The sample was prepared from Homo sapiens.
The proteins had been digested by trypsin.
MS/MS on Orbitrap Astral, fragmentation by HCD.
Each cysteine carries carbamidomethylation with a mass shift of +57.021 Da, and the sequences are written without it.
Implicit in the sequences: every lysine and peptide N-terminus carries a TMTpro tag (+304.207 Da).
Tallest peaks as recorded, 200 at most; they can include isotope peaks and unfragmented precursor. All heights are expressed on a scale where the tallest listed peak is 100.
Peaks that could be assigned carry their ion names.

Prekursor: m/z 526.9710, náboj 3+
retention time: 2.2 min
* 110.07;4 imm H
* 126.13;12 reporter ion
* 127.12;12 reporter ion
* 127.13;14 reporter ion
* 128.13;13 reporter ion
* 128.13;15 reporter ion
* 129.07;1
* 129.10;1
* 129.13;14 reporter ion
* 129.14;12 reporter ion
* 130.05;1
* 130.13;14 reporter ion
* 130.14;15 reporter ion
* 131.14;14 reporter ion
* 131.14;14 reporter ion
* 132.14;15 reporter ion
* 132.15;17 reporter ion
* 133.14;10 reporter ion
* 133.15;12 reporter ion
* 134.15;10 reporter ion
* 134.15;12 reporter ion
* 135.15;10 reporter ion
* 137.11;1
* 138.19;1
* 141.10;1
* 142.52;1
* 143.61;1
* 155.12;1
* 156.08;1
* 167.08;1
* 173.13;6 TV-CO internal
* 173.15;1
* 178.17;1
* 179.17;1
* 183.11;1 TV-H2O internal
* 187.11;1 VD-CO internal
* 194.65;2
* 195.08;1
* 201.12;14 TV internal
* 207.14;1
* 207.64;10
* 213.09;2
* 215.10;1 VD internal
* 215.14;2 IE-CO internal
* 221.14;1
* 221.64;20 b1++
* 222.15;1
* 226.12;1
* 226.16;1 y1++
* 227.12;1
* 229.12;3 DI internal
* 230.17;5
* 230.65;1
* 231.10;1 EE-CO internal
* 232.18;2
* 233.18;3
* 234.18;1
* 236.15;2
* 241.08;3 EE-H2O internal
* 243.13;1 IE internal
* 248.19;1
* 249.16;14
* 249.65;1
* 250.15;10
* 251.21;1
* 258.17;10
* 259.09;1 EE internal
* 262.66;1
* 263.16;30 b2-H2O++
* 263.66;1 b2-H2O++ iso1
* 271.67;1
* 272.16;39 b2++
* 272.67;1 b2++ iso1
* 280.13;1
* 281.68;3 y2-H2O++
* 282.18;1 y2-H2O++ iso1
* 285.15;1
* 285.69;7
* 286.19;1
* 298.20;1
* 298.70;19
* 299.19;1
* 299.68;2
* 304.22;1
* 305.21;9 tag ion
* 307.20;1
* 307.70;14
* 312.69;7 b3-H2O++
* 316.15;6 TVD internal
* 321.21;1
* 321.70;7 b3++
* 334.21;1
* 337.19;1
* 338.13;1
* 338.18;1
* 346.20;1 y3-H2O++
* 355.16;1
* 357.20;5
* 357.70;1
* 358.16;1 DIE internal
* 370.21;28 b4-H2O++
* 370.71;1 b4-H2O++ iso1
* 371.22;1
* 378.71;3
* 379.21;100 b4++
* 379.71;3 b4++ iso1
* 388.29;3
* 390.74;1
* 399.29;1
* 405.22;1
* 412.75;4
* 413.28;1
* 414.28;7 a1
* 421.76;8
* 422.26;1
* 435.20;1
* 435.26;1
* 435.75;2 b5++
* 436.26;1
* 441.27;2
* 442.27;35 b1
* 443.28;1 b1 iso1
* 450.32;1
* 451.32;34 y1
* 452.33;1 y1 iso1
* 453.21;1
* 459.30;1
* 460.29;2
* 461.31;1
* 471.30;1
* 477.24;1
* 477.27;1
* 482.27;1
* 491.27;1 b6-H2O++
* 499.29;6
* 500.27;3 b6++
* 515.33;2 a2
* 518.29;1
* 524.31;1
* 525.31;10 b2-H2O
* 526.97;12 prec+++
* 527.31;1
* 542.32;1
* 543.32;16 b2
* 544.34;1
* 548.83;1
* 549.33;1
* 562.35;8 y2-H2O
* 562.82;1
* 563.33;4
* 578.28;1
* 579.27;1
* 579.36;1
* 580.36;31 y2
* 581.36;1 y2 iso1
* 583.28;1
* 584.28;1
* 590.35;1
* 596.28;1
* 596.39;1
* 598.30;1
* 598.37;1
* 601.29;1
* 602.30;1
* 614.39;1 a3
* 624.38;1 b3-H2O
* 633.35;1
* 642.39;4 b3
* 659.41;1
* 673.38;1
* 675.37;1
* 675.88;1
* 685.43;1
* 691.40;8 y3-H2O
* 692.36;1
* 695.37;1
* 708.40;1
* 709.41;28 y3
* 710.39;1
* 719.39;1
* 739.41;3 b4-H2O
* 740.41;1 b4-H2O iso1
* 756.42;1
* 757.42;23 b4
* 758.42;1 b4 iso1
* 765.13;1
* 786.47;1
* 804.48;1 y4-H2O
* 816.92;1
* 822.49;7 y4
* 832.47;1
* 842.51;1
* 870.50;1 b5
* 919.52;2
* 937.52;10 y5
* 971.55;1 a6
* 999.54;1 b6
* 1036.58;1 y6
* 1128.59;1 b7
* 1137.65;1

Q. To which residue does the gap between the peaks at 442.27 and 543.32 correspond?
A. Subtraction gives 101.05, which matches the residue mass of threonine (T) (101.05).

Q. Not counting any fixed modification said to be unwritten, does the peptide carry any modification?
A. No, none to report.

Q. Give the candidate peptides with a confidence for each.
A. HTVDIEEK, secure, 99%

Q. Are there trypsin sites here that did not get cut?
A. Count: 0.

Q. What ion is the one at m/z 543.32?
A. The ion b2 gives the peak at m/z 543.32; it corresponds to the first 2 residues (HT), charge 1+.

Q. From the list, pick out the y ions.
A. y1, y2, y3, y4, y5 and y6.

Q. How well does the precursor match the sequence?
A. With a calculated m/z of 526.9709, the error comes to +0.1 ppm.